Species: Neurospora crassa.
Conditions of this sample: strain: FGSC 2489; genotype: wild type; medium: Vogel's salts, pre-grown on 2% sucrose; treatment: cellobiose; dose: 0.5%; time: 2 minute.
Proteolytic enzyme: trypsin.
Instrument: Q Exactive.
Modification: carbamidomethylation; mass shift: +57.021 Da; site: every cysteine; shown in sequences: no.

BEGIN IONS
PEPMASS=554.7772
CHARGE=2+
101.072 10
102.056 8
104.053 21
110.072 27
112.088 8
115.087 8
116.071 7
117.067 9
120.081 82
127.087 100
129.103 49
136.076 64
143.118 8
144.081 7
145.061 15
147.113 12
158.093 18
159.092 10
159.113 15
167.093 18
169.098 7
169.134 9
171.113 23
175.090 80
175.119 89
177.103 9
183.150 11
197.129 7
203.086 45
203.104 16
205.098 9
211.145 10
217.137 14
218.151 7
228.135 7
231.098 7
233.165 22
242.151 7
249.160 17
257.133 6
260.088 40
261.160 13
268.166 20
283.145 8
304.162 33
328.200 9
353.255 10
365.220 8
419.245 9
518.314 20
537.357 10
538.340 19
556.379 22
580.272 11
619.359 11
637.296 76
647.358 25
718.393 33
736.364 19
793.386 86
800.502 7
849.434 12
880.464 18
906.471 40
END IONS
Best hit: AMLGVGFEER (prob. 99%)
Modifications: none | Elemental formula: C48H77N13O15S | Calculated monoisotopic mass: 1107.5383 Da | Precursor mass error: +1.4 ppm | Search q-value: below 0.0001 | From protein: Adaptin ear-binding coat-associated protein 2 (NCU04345, Q7RX31) | Species: Neurospora crassa | Residues the ladder does not order: A1-M2, F7-E8
Marked peaks: 102.06 -> immonium E | 104.05 -> immonium M | 112.09 -> immonium R-NH3 | 120.08 -> immonium F | 143.12 -> int(LG-CO) | 158.09 -> y1-NH3 | 171.11 -> int(LG) | 175.09 -> a2 | 175.12 -> y1 | 177.10 -> int(GF-CO) | 203.09 -> b2 | 205.10 -> int(GF) | 304.16 -> y2 | 580.27 -> y4 | 637.30 -> y5 | 736.36 -> y6 | 793.39 -> y7 | 906.47 -> y8